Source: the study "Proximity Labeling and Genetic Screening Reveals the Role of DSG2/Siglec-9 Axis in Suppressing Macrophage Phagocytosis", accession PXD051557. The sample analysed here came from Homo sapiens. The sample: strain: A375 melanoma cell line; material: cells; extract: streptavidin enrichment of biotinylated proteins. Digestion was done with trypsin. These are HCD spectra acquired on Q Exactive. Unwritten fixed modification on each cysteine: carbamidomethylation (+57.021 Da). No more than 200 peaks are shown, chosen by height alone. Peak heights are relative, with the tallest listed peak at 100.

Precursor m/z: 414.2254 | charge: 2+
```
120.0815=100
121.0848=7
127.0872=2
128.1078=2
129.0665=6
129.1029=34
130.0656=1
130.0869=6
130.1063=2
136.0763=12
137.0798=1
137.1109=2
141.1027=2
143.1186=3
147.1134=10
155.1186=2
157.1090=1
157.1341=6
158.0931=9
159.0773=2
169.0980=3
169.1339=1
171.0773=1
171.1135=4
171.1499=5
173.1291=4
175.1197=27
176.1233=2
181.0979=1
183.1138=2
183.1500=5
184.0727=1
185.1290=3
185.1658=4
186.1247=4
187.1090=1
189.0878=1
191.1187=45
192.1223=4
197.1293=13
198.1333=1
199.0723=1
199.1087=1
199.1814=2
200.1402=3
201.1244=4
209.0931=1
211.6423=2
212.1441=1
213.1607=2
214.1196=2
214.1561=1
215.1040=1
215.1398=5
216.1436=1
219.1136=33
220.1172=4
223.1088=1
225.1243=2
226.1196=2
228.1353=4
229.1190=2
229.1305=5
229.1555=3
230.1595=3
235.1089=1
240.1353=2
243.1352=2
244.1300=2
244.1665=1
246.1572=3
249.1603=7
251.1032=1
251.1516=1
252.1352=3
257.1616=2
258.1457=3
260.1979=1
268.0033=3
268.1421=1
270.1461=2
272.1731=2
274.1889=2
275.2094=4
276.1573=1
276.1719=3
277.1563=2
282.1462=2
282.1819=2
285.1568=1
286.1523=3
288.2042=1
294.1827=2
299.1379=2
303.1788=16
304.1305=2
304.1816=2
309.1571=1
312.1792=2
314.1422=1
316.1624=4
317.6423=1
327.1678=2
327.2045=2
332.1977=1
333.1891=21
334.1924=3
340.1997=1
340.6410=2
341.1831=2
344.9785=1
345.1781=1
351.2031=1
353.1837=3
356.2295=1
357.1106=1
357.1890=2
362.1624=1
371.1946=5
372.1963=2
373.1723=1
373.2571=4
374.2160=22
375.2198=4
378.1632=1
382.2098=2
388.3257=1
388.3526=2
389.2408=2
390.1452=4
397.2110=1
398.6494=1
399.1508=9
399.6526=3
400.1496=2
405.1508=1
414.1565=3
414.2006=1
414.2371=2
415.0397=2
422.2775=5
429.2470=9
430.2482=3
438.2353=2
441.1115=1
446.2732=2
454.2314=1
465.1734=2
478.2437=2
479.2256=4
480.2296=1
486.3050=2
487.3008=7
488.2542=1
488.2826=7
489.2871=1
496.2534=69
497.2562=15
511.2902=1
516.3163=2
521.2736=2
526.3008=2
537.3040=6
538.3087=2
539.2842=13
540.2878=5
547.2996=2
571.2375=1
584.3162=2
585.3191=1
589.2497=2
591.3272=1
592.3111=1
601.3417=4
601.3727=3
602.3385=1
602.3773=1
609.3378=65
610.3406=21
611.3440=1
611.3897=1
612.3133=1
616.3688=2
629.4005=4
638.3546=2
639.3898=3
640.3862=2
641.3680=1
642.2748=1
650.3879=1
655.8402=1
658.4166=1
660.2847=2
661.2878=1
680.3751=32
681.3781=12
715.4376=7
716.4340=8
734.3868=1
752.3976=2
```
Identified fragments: imm. F = 120.0815, imm. F iso1 = 121.0848, imm. Y = 136.0763, imm. Y iso1 = 137.0798, y1-H2O = 157.1090, internal AI-CO = 157.1341, y1-NH3 = 158.0931, internal SA = 159.0773, y1 = 175.1197, y1 iso1 = 176.1233, internal AI = 185.1290, a2 = 191.1187, a2 iso1 = 192.1223, b2 = 219.1136, b2 iso1 = 220.1172, internal YS-CO = 223.1088, y2-NH3 = 229.1305, y2 = 246.1572, internal IY-CO = 249.1603, internal YS = 251.1032, internal IY = 277.1563, y3-NH3 = 316.1624, b3 = 332.1977, y3 = 333.1891, y3 iso1 = 334.1924, y4-H2O = 478.2437, y4-NH3 = 479.2256, y4-NH3 iso1 = 480.2296, y4 = 496.2534, y4 iso1 = 497.2562, y5-H2O = 591.3272, y5-NH3 = 592.3111, y5 = 609.3378, y5 iso1 = 610.3406, y5 iso2 = 611.3440, y6 = 680.3751, y6 iso1 = 681.3781
Candidate: FAIYSAR
ID confidence: 99%
Alternative assignments: none in contention
Molecular formula: C39H58N10O10
Mass error: +3.0 ppm
Matched intensity: 54%
Backbone bonds with an ion: 6 of 6
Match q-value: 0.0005
Protein: DNA repair protein complementing XP-C cells (XPC, Q01831)
Location: 287-293
Taxon: Homo sapiens
Neutral mass: 826.436 Da